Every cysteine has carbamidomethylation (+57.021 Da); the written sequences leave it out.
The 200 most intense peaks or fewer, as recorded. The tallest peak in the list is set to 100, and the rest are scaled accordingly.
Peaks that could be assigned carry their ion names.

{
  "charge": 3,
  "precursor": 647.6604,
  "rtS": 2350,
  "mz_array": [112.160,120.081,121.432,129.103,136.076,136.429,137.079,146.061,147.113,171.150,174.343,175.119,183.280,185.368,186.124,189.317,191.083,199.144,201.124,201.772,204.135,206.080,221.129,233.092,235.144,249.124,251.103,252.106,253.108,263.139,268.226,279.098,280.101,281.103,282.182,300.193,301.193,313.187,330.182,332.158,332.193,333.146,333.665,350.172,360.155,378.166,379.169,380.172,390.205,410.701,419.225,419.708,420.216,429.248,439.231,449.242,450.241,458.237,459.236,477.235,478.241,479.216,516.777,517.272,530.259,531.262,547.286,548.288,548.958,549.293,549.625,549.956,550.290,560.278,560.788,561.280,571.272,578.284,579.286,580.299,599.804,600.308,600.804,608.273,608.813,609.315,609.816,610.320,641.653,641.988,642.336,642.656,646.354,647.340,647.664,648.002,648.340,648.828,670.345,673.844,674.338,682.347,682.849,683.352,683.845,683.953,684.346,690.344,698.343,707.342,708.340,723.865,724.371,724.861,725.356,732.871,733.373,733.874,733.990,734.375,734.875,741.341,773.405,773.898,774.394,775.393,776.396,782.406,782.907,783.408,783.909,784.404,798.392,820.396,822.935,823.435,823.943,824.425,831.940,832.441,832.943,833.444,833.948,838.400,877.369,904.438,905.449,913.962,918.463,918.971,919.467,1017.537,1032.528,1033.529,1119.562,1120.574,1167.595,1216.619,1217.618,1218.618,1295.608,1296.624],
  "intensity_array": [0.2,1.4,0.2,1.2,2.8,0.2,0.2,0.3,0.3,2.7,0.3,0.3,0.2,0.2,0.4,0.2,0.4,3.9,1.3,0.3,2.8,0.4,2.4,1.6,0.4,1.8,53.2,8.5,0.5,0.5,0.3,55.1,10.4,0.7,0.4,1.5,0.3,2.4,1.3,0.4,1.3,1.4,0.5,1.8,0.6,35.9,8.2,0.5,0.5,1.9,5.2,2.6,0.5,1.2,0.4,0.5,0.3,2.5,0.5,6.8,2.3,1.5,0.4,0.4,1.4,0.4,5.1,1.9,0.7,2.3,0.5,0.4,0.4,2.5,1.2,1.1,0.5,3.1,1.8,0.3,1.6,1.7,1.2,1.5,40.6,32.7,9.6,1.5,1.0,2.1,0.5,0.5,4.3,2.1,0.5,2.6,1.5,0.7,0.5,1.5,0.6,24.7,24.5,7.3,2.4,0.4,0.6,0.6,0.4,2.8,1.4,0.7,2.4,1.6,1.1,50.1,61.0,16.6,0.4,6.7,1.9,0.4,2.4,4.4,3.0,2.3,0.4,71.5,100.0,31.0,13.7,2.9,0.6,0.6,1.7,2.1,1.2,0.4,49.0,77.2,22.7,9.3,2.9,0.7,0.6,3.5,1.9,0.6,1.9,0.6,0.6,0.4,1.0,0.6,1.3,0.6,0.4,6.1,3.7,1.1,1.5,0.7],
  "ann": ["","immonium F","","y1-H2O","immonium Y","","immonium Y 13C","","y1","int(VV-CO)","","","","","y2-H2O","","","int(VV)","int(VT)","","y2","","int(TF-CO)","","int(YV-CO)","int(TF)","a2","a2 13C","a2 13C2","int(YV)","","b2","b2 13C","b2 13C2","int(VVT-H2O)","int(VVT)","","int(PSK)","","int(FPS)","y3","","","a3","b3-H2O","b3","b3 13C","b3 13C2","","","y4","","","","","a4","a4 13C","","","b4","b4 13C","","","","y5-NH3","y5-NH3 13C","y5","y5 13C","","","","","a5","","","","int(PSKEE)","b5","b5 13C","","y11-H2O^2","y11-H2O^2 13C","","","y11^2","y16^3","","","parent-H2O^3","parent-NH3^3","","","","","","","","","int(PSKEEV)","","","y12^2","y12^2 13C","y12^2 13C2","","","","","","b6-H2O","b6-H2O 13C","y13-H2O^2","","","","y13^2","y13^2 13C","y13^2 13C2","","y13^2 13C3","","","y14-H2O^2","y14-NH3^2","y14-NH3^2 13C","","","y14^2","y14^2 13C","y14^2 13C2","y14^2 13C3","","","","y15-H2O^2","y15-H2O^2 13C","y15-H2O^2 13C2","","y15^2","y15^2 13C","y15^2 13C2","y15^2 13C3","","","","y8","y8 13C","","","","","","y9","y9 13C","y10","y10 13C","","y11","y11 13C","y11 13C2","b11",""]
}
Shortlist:
  DYVVTFPSKEEVQSQGK, high
Chemical formula: C86H133N21O30; Calculated monoisotopic mass: 1939.9527 Da; Precursor mass error: +3.4 ppm; Share of listed intensity explained: 91%; Backbone bonds with an ion: 15 of 16; Species: Homo sapiens; Order taken from the database: none

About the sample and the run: Species of origin: Homo sapiens. The digest was prepared with trypsin. For these spectra the fragmentation method was HCD.